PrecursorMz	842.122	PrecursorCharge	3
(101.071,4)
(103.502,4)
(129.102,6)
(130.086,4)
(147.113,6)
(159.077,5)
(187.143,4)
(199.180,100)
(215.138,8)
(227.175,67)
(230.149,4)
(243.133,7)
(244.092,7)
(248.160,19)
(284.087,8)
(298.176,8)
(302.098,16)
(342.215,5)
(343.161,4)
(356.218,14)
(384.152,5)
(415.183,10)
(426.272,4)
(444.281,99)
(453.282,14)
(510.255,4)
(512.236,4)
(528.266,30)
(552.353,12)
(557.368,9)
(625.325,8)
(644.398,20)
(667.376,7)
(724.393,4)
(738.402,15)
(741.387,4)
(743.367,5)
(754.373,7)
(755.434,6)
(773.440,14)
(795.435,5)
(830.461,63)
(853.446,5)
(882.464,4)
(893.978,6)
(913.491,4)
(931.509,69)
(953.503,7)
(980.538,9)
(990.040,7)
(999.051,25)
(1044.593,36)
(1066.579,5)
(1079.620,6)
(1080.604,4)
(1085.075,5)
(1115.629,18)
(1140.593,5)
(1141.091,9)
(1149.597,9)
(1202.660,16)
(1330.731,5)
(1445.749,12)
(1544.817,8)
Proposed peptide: LLEGDPLK[GG]VDQSALTGESLPVTK (99%)
PTMs: a diglycine remnant of ubiquitin on K8
Calculated monoisotopic mass: 2523.3432 Da
Explained intensity: 92%
Observed mass: 2523.344 Da
Stretches of unproven order: G4-D5, P6-L7, P20-V21
What each peak is:
199.180,a2
444.281,y4
931.509,y9
227.175,b2
830.461,y8
1044.593,y10
528.266,b5
999.051,y18^2
644.398,y6
248.160,y2
1115.629,y11
1202.660,y12
302.098,internal EGD
738.402,b7
773.440,y7
356.218,b3
453.282,internal PLK[GG]
1445.749,y14
552.353,internal PLK[GG]V
415.183,internal LEGD
557.368,y5
1141.091,y21-NH3^2
1149.597,y21^2
980.538,b8
1544.817,y15
284.087,internal EGD-H2O
215.138,internal LT
298.176,internal SLP
243.133,internal LE
244.092,internal DQ
667.376,internal PLK[GG]VD
990.040,y18-H2O^2
129.102,y1-H2O
893.978,y16^2
755.434,y7-H2O
147.113,y1
1330.731,y13
1140.593,y21-H2O^2
795.435,internal PLK[GG]VDQ
159.077,internal SA
342.215,internal K[GG]V
1085.075,y20^2
426.272,y4-H2O
101.071,Q immonium
187.143,internal LT-CO
130.086,y1-NH3
510.255,b5-H2O
230.149,y2-H2O
913.491,y9-H2O
343.161,internal VDQ

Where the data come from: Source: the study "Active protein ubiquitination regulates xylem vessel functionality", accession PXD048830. Sampled organism(s): Arabidopsis thaliana. Recorded for this sample: material: seedling; treatment: dexamethasone (DEX); dose: 10 uM; time: 6 h; medium: Murashige and Skoog medium; extract: ubiquitin remnant (K-ε-GG) peptide immunoprecipitation. Cleavage enzyme: trypsin. MS/MS on Q Exactive Plus, fragmentation by HCD.